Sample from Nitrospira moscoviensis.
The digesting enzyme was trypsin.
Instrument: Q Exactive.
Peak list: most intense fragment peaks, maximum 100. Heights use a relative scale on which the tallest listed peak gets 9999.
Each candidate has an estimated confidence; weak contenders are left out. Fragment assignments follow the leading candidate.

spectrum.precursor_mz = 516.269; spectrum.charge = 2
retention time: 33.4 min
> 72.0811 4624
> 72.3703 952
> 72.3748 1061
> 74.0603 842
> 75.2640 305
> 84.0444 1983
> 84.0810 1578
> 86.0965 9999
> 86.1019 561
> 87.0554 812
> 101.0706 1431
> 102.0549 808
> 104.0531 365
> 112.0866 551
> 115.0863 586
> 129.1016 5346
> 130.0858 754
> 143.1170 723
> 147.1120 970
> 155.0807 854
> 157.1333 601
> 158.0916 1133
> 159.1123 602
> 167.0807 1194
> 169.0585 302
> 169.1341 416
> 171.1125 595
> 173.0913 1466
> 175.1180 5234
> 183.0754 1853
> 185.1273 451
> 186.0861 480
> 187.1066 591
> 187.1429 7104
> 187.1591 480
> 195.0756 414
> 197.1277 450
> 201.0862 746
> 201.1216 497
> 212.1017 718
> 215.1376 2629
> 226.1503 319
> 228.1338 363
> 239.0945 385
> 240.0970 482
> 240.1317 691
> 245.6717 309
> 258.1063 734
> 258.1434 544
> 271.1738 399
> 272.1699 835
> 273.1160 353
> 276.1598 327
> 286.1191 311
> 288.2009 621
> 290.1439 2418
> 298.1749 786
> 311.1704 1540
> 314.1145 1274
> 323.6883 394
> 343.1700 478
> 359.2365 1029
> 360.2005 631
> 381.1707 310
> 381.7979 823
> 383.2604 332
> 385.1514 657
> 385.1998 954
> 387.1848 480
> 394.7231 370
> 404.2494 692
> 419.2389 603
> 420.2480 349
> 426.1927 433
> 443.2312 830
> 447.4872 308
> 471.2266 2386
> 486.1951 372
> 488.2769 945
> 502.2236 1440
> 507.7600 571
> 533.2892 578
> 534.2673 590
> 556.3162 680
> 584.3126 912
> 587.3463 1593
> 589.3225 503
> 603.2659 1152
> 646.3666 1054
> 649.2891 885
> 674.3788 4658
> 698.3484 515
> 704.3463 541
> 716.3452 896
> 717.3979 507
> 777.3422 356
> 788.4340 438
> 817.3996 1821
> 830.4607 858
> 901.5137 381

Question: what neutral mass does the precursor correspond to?
Multiplying (m/z − 1.00728) by 2 gives a neutral mass of 1030.523 Da.

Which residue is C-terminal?
Arginine, symbol R.

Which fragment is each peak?
175.1180 y1 | 290.1439 y2 | 502.2236 y4 | 603.2659 y5 | 817.3996 y7 | 215.1376 b2 | 158.0916 y1-NH3 | 273.1160 y2-NH3 | 698.3484 y6-H2O | 197.1277 b2-H2O | 298.1749 b3-H2O | 74.0603 a1 | 187.1429 a2 | 507.7600 precursor-NH3++ | 86.0965 L/I immonium | 112.0866 R-NH3 immonium

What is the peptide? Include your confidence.
TLTLTPDDR, probability 99%